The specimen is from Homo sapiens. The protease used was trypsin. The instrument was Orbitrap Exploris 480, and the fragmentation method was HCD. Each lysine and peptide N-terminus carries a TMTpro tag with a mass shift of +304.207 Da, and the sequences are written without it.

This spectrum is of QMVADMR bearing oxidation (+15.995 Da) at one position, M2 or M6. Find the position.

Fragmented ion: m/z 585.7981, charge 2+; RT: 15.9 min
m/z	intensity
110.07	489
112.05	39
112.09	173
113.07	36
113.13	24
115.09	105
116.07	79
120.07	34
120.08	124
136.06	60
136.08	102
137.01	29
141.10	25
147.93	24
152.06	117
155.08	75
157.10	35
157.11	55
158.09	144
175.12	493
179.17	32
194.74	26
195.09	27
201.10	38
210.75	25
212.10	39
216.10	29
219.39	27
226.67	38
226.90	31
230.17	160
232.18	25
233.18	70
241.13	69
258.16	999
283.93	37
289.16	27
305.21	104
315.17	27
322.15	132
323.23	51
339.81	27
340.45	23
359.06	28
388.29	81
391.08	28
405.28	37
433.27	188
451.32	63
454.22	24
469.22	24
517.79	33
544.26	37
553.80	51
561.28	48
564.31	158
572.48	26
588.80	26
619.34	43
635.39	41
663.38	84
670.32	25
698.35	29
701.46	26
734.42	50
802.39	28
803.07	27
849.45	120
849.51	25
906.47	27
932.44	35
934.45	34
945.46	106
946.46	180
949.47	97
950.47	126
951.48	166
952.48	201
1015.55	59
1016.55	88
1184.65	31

y2 at 322.15, b2 at 564.31 and b5 at 849.45 can be explained by M6 but not by M2. The modification is placed on M6, which gives QMVADM[Oxidation]R.

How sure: high, 99%
Labelled peaks: 112.09 imm R-17, 157.11 y1-18, 158.09 y1-17, 175.12 y1, 258.16 y2-64, 305.21 whole tag, 322.15 y2, 405.28 a1, 433.27 b1, 553.80 prec-64^2, 564.31 b2, 635.39 a3, 663.38 b3, 734.42 b4, 849.45 b5